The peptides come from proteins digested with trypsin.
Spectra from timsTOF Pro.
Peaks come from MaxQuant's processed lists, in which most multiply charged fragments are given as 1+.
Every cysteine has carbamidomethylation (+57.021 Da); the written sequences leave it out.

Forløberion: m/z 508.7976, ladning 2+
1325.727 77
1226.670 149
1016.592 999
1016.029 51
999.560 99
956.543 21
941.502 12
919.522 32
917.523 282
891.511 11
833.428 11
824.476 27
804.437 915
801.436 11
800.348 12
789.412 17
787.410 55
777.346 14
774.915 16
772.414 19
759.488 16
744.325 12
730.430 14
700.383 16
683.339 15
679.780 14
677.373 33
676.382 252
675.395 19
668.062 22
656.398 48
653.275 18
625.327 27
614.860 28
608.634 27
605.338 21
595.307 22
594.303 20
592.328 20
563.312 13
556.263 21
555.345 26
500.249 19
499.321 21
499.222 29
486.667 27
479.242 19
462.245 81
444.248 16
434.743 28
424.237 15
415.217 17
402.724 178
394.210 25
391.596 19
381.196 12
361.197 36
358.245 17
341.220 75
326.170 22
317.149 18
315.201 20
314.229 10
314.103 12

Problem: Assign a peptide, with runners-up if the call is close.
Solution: VIQK[hydroxyisobutyryl]TWR
How sure: good

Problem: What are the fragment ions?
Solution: b3 341.220 | y2 361.197 | y5-NH3 2+ 394.210 | y5 2+ 402.724 | internal QK[hydroxyisobutyryl]T 444.248 | y3 462.245 | b4 555.345 | b5 656.398 | y4 676.382 | y5-NH3 787.410 | y5 804.437 | b6-H2O 824.476 | y6 917.523 | precursor 1016.592

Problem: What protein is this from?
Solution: Unconventional myosin-Ie (Myo1e, E9Q634), residues 701 to 707.

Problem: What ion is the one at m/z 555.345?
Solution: That's b4 at m/z 555.345, in other words the first 4 residues (VIQK), charge 1+.